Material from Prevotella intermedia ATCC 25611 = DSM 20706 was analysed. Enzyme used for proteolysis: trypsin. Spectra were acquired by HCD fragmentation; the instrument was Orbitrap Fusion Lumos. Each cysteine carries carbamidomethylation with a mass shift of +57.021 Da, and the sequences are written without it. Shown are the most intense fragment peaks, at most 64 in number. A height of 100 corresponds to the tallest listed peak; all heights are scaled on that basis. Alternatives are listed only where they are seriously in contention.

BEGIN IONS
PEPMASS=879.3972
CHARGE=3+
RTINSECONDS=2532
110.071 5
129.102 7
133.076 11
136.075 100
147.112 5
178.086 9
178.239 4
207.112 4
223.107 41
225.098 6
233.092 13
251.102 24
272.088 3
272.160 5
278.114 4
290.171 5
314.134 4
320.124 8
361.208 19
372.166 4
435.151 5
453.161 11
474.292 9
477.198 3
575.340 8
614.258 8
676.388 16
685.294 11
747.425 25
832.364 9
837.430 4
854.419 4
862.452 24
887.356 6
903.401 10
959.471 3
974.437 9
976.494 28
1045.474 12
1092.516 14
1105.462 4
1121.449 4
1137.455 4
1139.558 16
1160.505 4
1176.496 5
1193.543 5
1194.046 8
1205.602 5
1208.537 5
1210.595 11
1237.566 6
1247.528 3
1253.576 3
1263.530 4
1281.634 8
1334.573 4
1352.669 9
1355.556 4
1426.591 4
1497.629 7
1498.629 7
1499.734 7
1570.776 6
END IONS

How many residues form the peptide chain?
The peptide is 24 residues long.

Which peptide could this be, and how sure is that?
YSSDPSEYHAFAAAYNDATTIAE(me)K (strong)

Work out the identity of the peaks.
110.071 (Imm-H), 129.102 (y1-H2O), 136.075 (Imm-Y), 147.112 (y1), 223.107 (a2), 233.092 (b2-H2O), 251.102 (b2), 272.160 (y2-H2O), 278.114 (internal YN), 290.171 (y2), 314.134 (internal PSE), 320.124 (b3-H2O), 361.208 (y3), 372.166 (internal YHA), 435.151 (b4-H2O), 453.161 (b4), 474.292 (y4), 477.198 (internal PSEY), 575.340 (y5), 614.258 (internal PSEYH), 676.388 (y6), 685.294 (internal PSEYHA), 747.425 (y7), 854.419 (y16++), 862.452 (y8), 959.471 (y9-NH3), 976.494 (y9), 1092.516 (y20++), 1137.455 (b10), 1139.558 (y10), 1193.543 (y22++), 1194.046 (y22++ isotope), 1210.595 (y11), 1281.634 (y12), 1352.669 (y13), 1355.556 (b12), 1426.591 (b13), 1497.629 (b14), 1498.629 (b14 isotope), 1499.734 (y14), 1570.776 (y15)